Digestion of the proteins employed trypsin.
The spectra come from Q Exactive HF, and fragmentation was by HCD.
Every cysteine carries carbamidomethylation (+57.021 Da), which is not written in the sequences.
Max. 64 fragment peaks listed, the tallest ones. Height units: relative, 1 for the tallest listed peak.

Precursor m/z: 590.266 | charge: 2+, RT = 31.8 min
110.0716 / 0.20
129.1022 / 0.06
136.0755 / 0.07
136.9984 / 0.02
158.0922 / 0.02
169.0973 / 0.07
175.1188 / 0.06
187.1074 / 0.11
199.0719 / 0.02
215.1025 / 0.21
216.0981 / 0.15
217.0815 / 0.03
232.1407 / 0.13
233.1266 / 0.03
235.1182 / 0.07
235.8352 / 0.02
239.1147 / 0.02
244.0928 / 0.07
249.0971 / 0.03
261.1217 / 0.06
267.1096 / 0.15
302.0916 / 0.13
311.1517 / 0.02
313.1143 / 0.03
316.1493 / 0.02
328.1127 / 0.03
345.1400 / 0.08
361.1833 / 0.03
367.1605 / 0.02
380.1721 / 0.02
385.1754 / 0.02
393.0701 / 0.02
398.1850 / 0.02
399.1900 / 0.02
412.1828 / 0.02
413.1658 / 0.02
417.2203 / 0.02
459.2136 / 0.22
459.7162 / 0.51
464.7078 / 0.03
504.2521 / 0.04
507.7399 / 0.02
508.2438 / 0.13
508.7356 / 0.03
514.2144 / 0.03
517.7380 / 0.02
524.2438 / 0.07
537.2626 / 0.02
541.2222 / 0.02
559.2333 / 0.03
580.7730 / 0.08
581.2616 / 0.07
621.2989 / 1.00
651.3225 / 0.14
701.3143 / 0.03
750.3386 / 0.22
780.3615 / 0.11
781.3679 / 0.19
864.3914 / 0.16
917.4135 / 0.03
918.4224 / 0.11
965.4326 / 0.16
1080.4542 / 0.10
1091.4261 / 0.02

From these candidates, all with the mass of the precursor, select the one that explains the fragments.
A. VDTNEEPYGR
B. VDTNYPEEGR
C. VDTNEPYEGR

VDTNEPYEGR, candidate C. Matched b and y ion counts: 11 for A, 9 for B and 13 for C.

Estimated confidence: 99%
What each peak is: 136.0755 immonium Y, 158.0922 y1-NH3, 175.1188 y1, 187.1074 a2, 199.0719 internal DT-H2O, 215.1025 b2, 216.0981 internal TN, 217.0815 internal DT, 232.1407 y2, 244.0928 internal NE, 311.1517 y5²⁺, 316.1493 b3, 345.1400 internal TNE, 361.1833 y3, 367.1605 y6-NH3²⁺, 412.1828 b4-H2O, 413.1658 b4-NH3, 524.2438 y4, 541.2222 b5-H2O, 559.2333 b5, 581.2616 precursor-H2O²⁺, 621.2989 y5, 750.3386 y6, 864.3914 y7, 965.4326 y8, 1080.4542 y9
Further peaks fit a co-eluting peptide: YPHEFSGGQR/2 at m/z 589.27, with 261.1217 b2, 398.1850 b3, 417.2203 y4, 504.2521 y5, 651.3225 y6, 780.3615 y7